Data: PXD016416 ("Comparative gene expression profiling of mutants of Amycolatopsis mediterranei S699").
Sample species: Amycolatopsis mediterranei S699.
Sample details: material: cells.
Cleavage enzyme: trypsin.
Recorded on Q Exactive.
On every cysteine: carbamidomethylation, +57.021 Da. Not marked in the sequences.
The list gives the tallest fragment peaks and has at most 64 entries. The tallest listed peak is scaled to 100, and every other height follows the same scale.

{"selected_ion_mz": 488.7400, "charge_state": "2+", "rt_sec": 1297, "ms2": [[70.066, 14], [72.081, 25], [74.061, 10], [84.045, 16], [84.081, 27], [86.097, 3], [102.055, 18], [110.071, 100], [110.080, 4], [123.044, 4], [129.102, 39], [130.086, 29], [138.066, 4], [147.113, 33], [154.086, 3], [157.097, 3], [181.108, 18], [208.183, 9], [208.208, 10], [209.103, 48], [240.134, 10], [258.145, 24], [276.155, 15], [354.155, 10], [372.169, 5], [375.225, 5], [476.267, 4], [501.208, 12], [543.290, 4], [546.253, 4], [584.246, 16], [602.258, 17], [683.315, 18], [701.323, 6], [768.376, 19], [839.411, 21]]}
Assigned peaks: y(1) = 147.113, y(2) = 276.155, y(3) = 375.225, y(4) = 476.267, y(6) = 768.376, y(7) = 839.411, b(2) = 209.103, b(3) = 372.169, b(4) = 501.208, b(5) = 602.258, b(6) = 701.323, y(1)-H2O = 129.102, y(1)-NH3 = 130.086, y(2)-H2O = 258.145, b(3)-H2O = 354.155, b(5)-H2O = 584.246, b(6)-H2O = 683.315, a(2) = 181.108, Imm-V = 72.081, Imm-T = 74.061, Imm-E-H2O = 84.045, Imm-K-NH3 = 84.081, Imm-E = 102.055, Imm-H = 110.071
ID: HAYETVEK
Estimated probability: 99%
Modified residues: none; Elemental formula: C43H65N11O15; Calculated monoisotopic mass: 975.4662 Da; From protein: Phosphoribosylamine--glycine ligase (purD, A0A9R0P7T9); Species: Amycolatopsis mediterranei